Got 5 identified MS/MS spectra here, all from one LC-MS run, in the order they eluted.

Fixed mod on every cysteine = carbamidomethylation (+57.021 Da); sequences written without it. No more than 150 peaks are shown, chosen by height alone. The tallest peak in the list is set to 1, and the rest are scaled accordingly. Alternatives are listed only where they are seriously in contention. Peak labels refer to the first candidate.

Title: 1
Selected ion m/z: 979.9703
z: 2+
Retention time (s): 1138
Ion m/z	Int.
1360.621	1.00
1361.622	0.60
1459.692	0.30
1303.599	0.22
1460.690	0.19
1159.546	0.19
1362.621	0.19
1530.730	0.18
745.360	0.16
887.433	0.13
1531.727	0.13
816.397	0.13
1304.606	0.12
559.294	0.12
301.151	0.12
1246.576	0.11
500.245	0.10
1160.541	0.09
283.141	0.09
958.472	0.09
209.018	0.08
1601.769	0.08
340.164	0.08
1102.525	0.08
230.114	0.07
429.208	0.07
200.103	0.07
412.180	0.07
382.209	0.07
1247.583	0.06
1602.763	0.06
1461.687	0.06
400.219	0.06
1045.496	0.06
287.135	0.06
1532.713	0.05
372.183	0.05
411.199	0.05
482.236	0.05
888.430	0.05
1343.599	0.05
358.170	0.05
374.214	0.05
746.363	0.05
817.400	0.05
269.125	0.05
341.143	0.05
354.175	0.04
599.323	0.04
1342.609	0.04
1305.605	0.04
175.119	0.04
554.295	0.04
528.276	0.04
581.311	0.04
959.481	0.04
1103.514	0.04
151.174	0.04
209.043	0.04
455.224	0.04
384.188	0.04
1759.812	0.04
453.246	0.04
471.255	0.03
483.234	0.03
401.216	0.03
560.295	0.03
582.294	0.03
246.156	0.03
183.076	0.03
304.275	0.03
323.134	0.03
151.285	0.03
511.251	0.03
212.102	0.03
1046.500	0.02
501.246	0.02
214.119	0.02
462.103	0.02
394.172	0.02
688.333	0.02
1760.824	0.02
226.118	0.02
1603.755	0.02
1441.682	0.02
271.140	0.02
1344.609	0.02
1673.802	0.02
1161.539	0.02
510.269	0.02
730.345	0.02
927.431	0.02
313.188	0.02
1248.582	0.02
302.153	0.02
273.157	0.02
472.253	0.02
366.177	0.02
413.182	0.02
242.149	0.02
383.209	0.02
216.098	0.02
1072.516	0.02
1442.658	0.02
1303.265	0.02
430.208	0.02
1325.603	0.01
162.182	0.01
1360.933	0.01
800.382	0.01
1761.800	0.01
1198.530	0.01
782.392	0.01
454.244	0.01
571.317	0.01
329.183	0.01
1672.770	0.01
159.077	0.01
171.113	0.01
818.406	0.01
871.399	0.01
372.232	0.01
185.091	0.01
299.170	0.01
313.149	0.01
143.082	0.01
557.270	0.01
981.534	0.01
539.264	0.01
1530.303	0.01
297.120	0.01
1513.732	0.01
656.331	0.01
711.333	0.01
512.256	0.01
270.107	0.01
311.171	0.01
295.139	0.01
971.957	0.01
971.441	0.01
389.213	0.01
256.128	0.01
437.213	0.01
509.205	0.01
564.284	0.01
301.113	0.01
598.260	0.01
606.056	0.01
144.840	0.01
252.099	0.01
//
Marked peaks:
- internal-AA, 143.082
- internal-SA, 159.077
- internal-AV, 171.113
- y1, 175.119
- b2-NH3, 183.076
- b2, 200.103
- internal-SAA-H2O, 212.102
- internal-AAA, 214.119
- internal-QS, 216.098
- internal-SAA, 230.114
- internal-AAV, 242.149
- y2, 246.156
- b3-H2O, 269.125
- b3-NH3, 270.107
- internal-AAAG, 271.140
- b3, 287.135
- internal-AAVG, 299.170
- internal-SAAA, 301.151
- internal-SAAA M+1, 302.153
- internal-AAAV, 313.188
- b4-H2O, 340.164
- b4-NH3, 341.143
- b4, 358.170
- y4, 374.214
- a5, 401.216
- b5-H2O, 411.199
- b5-NH3, 412.180
- b5-NH3 M+1, 413.182
- b5, 429.208
- b5 M+1, 430.208
- a6, 472.253
- b6-H2O, 482.236
- b6, 500.245
- b6 M+1, 501.246
- y6, 559.294
- y6 M+1, 560.295
- a7, 571.317
- b7-H2O, 581.311
- b7-NH3, 582.294
- b7, 599.323
- b8, 656.331
- y7, 688.333
- y18(2+), 730.345
- y8, 745.360
- y8 M+1, 746.363
- b10, 800.382
- y9, 816.397
- y9 M+1, 817.400
- y9 M+2, 818.406
- y10, 887.433
- y10 M+1, 888.430
- y11, 958.472
- y11 M+1, 959.481
- parent-NH3(2+), 971.441
- y12, 1045.496
- y12 M+1, 1046.500
- b14, 1072.516
- y13, 1102.525
- y14, 1159.546
- y14 M+1, 1160.541
- y14 M+2, 1161.539
- y15, 1246.576
- y15 M+1, 1247.583
- y15 M+2, 1248.582
- y16, 1303.599
- y16 M+1, 1304.606
- y16 M+2, 1305.605
- y17-H2O, 1342.609
- y17-NH3, 1343.599
- y17-NH3 M+1, 1344.609
- y17, 1360.621
- y17 M+1, 1361.622
- y17 M+2, 1362.621
- y18-H2O, 1441.682
- y18-NH3, 1442.658
- y18, 1459.692
- y18 M+1, 1460.690
- y18 M+2, 1461.687
- y19, 1530.730
- y19 M+1, 1531.727
- y20, 1601.769
- y20 M+1, 1602.763
- y20 M+2, 1603.755
- y22, 1759.812
- y22 M+1, 1760.824
Call: AQSAAAVGGSGGSAAAGEGQGAAR
Probability correct: 0.99
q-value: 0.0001
Organism: Toxoplasma gondii
Neutral mass: 1957.926 Da
Stretches of unproven order: A1-Q2, G19-Q20, G21-A22

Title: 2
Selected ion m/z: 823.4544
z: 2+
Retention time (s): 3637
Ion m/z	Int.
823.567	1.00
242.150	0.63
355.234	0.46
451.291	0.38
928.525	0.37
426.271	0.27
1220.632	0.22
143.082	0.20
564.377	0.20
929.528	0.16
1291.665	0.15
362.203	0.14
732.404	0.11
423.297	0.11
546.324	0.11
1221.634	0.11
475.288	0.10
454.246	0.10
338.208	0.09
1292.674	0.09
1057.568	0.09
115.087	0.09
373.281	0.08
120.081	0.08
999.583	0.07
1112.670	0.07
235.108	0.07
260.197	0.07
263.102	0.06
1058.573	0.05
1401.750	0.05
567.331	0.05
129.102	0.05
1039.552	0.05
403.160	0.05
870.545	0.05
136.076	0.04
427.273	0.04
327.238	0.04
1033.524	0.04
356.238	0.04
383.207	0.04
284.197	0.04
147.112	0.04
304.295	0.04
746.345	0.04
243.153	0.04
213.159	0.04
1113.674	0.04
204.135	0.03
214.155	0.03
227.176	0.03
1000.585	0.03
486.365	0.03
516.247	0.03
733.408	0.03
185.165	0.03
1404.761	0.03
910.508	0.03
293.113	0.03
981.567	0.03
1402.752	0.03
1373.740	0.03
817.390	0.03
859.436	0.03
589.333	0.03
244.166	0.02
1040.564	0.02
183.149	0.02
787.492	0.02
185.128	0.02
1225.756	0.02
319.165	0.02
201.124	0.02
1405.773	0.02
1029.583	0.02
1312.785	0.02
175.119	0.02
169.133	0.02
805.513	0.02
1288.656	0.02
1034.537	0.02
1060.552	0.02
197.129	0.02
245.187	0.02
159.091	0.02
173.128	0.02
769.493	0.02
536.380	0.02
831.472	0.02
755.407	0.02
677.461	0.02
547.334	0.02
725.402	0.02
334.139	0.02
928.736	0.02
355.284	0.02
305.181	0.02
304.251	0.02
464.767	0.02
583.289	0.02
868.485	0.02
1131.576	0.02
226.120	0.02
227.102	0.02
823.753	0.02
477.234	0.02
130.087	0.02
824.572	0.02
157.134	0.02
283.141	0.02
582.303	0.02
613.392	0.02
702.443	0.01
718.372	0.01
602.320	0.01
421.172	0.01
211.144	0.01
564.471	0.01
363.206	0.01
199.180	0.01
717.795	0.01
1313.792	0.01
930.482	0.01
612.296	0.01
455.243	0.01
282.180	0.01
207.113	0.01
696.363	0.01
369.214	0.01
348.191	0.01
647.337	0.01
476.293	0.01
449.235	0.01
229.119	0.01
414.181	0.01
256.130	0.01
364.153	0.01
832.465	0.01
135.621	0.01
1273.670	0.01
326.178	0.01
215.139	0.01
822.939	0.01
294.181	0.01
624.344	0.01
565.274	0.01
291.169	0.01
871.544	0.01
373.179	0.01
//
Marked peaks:
- imm(F), 120.081
- y2-H2O, 227.176
- a2, 235.108
- y2, 245.187
- b2, 263.102
- b3, 334.139
- b4-H2O, 403.160
- b4, 421.172
- b5-H2O, 516.247
- y6, 613.392
- b6, 647.337
- y7, 769.493
- y8, 870.545
- y8 M+1, 871.544
- y9-H2O, 981.567
- y9, 999.583
- y9 M+1, 1000.585
- b9, 1033.524
- y10, 1112.670
- y10 M+1, 1113.674
- y11, 1225.756
- b12, 1288.656
- y12, 1312.785
- y12 M+1, 1313.792
- a13, 1373.740
- b13, 1401.750
- b13 M+1, 1402.752
Call: DFASLLETRPSALLI
Probability correct: 0.90
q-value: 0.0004
Organism: Toxoplasma gondii
Neutral mass: 1644.894 Da
Stretches of unproven order: D1-F2, P10-A12

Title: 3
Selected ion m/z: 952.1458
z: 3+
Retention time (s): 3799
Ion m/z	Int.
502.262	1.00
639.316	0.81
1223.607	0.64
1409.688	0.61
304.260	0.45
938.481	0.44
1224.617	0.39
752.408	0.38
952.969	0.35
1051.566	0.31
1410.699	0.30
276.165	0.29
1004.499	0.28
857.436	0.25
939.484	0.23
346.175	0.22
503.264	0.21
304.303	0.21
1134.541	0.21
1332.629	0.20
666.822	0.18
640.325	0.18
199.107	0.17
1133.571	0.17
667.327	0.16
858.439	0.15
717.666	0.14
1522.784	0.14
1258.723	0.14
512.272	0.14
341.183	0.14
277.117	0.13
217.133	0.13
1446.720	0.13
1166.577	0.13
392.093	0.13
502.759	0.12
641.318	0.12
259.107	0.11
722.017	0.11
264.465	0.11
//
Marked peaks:
- b2, 199.107
- internal-FE-H2O, 259.107
- y2, 276.165
- internal-FE, 277.117
- b3, 346.175
- y4, 502.262
- y4 M+1, 503.264
- internal-PSVEV, 512.272
- y5, 639.316
- y5 M+1, 640.325
- y6, 752.408
- b8, 857.436
- b8 M+1, 858.439
- y7, 938.481
- y7 M+1, 939.484
- b9, 1004.499
- y8, 1051.566
- b10, 1133.571
- y9, 1166.577
- y10, 1223.607
- y10 M+1, 1224.617
- b12, 1332.629
- y11, 1409.688
- y11 M+1, 1410.699
- y12, 1522.784
Call: TPFPSVEVFEQALWGDLWIHPETR
Probability correct: 0.99
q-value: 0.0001
Organism: Toxoplasma gondii
Neutral mass: 2853.416 Da
Stretches of unproven order: T1-P2, P4-V8, Q11-A12, P21-E22, T23-R24

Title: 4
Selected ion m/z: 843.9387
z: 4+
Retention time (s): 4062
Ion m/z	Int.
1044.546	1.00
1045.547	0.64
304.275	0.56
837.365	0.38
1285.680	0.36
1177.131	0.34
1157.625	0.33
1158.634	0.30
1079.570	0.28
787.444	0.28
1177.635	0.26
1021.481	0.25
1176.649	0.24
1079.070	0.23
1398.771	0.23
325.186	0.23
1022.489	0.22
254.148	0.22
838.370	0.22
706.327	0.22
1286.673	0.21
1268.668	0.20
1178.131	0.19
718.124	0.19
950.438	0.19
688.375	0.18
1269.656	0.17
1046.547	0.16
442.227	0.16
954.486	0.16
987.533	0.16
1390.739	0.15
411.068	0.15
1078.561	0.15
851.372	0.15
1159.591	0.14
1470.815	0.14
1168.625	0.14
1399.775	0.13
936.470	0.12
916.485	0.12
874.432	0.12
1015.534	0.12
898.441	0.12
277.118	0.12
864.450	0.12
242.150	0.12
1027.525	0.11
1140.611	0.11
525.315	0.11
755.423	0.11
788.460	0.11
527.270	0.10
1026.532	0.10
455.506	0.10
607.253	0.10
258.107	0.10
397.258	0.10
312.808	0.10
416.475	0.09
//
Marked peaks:
- internal-IQ, 242.150
- internal-PVG, 254.148
- internal-QE, 258.107
- internal-EF, 277.118
- internal-APVG, 325.186
- y3, 397.258
- internal-IQEA, 442.227
- y4, 525.315
- y5, 688.375
- b6, 706.327
- y6, 787.444
- b7, 837.365
- b7 M+1, 838.370
- y7, 916.485
- b8, 950.438
- y8, 987.533
- b9, 1021.481
- b9 M+1, 1022.489
- y9-H2O, 1026.532
- y9-NH3, 1027.525
- y9, 1044.546
- y9 M+1, 1045.547
- y9 M+2, 1046.547
- y20(2+), 1078.561
- y20(2+) M+1, 1079.070
- y20(2+) M+2, 1079.570
- y10-NH3, 1140.611
- y10, 1157.625
- y10 M+1, 1158.634
- y22(2+), 1176.649
- y24(2+), 1268.668
- y11, 1285.680
- y11 M+1, 1286.673
- y12, 1398.771
- y12 M+1, 1399.775
Call: VAMQEFMIAPVGASTIQEAIQIGAEVYQHLK
Probability correct: 0.99
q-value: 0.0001
Organism: Toxoplasma gondii
Neutral mass: 3371.726 Da
Stretches of unproven order: V1-F6, P10-V11, G12-A19, H29-K31

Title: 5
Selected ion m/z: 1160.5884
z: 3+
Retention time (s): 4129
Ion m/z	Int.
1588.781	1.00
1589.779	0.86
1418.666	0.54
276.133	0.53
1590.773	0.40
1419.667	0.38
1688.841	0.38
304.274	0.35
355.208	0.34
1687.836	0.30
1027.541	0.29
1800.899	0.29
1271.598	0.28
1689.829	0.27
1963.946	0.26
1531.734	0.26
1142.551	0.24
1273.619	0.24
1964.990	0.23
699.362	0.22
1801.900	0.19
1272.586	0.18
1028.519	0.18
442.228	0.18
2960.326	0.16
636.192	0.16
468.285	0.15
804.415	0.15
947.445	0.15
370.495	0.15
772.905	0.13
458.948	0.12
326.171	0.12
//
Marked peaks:
- b2, 276.133
- y3, 355.208
- internal-ALQE, 442.228
- y4, 468.285
- y6, 699.362
- b8, 804.415
- y9, 1027.541
- b10-NH3, 1028.519
- y10, 1142.551
- y11, 1271.598
- y23-NH3(2+), 1273.619
- y12, 1418.666
- y12 M+1, 1419.667
- y13, 1531.734
- y14, 1588.781
- y14 M+1, 1589.779
- y14 M+2, 1590.773
- y15, 1687.836
- y15 M+1, 1688.841
- y16, 1800.899
- y16 M+1, 1801.900
- y17, 1963.946
Call: FQSSAVLALQEAAEAYLVGLFEDTNLCAIHAK
Probability correct: 0.90
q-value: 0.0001
Organism: Toxoplasma gondii
Neutral mass: 3478.743 Da
Stretches of unproven order: F1-Q2, S3-A8, L9-A15, T24-L26, C27-A28, H30-K32

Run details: Organism(s): Toxoplasma gondii GT1. The study characterises Daughter Cell Scaffold proteins (DCS1, DCS2, PP2A-B2/DCS3) needed for cytokinetic abscission in Toxoplasma gondii tachyzoites. HA-tagged auxin-degradable strains and the parental Tir1 strain were used in anti-HA co-immunoprecipitations, with input and bound fractions analysed by mass spectrometry to find interacting partners. Conditions of this sample: material: tachyzoites. Digestion protease: trypsin. Source instrument: Q Exactive.